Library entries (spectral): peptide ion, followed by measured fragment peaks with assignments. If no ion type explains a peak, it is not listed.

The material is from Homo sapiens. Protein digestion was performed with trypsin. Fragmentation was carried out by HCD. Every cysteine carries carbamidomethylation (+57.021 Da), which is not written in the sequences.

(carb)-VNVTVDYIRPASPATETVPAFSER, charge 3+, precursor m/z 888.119
186.12	77	internal-NV-CO
214.12	179	internal-NV
257.12	667	b_2
297.16	60	internal-NVT-H2O
315.17	54	internal-NVT
328.20	192	a_3
353.68	90	y_6++
356.19	388	b_3
439.23	315	b_4-H2O
457.24	195	b_4
538.30	216	b_5-H2O
556.31	38	b_5
609.30	35	y_5
652.83	40	y_12++
653.33	46	b_6-H2O
671.34	67	b_6
689.32	32	y_6-NH3
706.35	999	y_6
780.39	53	y_15++
805.42	131	y_7
834.39	39	b_7
858.44	245	y_16++
906.47	191	y_8
914.98	166	y_17++
996.51	226	y_18++
1035.51	78	y_9
1045.02	47	y_19-H2O++
1045.52	67	y_19-H2O++ 13C
1054.02	582	y_19++
1094.56	39	y_20-H2O++
1136.56	110	y_10
1145.08	77	y_21-H2O++
1154.08	793	y_21++
1203.62	96	y_22++
1271.67	32	b_11
1272.67	33	b_11 13C
1304.65	78	y_12
1358.70	110	b_12
1526.79	31	b_14
1559.76	70	y_15
Certainty: 99%